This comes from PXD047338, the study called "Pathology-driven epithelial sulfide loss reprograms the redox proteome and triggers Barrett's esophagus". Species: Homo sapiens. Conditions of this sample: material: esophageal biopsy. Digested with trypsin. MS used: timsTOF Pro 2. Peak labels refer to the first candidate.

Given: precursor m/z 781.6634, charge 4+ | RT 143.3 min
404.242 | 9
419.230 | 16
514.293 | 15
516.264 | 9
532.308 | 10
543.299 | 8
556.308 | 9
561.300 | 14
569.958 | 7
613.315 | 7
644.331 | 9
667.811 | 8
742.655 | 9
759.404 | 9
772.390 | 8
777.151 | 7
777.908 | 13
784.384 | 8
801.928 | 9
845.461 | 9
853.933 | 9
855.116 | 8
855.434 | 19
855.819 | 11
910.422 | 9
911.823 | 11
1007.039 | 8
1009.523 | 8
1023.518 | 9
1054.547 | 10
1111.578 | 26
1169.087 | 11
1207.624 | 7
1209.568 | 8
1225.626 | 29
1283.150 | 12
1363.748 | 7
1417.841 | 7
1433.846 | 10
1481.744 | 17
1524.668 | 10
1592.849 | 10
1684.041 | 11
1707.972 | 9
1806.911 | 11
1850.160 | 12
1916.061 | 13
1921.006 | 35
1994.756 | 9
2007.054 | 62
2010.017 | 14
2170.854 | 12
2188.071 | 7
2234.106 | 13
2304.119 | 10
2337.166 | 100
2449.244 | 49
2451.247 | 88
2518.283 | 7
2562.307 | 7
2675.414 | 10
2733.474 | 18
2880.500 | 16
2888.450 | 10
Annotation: int(TFGL) (419.230), b6-18 (543.299), b6 (561.300), p-18^4+ (777.151), b15^2+ (777.908), y15^2+ (853.933), y23^3+ (855.116), y25^3+ (911.823), y9 (1023.518), y20^2+ (1111.578), y21^2+ (1169.087), y22^2+ (1225.626), y17 (1921.006), y21 (2337.166), y25 (2733.474), y26 (2880.500), b27-18 (2888.450)
Putative IDs:
#1 AATFGLILDDVSLTHLTFGKEFTEAVEAK: 90%
PTMs: none
Formula: C143H223N33O45
Mass error: +2.2 ppm
Bonds covered: 10 of 28
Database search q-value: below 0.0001
Protein's organism: Homo sapiens
Neutral mass: 3122.624 Da
Order not shown by the fragments: A1-T3, G5-L6, D10-S12, L13-T14, L16-K20, E21-K29